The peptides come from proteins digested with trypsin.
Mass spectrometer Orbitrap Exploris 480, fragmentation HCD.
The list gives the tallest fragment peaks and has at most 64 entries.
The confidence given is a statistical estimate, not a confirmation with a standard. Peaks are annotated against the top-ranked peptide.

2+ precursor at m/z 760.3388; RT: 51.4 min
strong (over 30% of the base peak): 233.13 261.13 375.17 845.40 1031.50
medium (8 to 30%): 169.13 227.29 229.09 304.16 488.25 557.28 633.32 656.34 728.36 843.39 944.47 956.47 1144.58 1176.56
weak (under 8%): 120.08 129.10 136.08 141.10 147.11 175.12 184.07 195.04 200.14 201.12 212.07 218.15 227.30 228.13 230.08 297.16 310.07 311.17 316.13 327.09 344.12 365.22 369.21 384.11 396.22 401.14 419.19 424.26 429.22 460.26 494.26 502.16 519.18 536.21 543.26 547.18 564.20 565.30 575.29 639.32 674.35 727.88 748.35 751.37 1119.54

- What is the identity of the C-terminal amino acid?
  K (lysine).

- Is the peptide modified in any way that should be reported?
  No modifications to list.

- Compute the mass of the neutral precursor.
  1518.663 Da, where the mass equals 2 times (m/z − 1.00728).

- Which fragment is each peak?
    147.11 y1
  218.15 y2
  365.22 y3
  494.26 y4
  565.30 y5
  728.36 y6
  843.39 y7
  956.47 y8
  1119.54 y9
  1176.56 y10
  229.09 b2
  344.12 b3
  401.14 b4
  564.20 b5
  129.10 y1-18
  200.14 y2-18
  201.12 y2-17
  212.07 b2-17
  327.09 b3-17
  384.11 b4-17
  547.18 b5-17
  536.21 a5
  120.08 F immonium
  136.08 Y immonium

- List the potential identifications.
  {"NNDGYIDYAEFAK": 0.99}
Looks chimeric with: M(ox)INLSVPDTIDER, 2+, precursor 759.88. Ions: y1 175.12, b2 261.13, y2 304.16, b3 375.17, y3 419.19, b4 488.25, b5 575.29, y5 633.32, b6 674.35, y6 748.35, y7 845.40, y8 944.47, y9 1031.50, y10 1144.58